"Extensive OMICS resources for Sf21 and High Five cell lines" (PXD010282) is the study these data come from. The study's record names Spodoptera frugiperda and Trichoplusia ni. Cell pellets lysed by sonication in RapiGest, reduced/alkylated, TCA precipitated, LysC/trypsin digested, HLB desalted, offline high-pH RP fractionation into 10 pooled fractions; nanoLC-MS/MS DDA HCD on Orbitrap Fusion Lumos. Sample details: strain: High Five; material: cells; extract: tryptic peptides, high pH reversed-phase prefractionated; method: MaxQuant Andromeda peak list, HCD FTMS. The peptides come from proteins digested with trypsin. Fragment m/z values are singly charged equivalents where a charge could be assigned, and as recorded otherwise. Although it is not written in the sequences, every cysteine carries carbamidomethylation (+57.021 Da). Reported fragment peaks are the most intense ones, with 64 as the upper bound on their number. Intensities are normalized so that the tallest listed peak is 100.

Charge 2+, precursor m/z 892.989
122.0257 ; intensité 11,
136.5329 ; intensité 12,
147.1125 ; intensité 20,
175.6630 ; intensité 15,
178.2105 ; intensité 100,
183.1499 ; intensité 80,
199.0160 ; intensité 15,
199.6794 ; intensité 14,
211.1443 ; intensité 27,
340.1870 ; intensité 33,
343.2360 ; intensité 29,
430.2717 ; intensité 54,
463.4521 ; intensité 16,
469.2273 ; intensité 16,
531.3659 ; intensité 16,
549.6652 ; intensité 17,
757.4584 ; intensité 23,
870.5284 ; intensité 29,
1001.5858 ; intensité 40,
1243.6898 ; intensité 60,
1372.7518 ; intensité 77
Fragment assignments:
m/z 147.1125: y1 +K
m/z 343.2360: y3 +PV
m/z 430.2717: y4 +S
m/z 757.4584: y7 +DVI
m/z 870.5284: y8 +L
m/z 1001.5858: y9 +M
m/z 1243.6898: y11 +EL
m/z 1372.7518: y12 +E
m/z 183.1499: PL-28 internal
m/z 211.1443: PL internal
m/z 340.1870: PLE internal
Candidate peptides:
* TTPLEELMLDVISPVK (secure, 99%)
Mods: none
Chemical formula: C80H137N17O26S
Bonds covered: 8 of 15
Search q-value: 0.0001
From protein: Carboxylic ester hydrolase (LOC113492795, A0A7E5VDE6)
Residues: 271-286
Observed mass: 1783.963 Da
Stretches of unproven order: T1-L4, E6-L7, D10-I12, P14-V15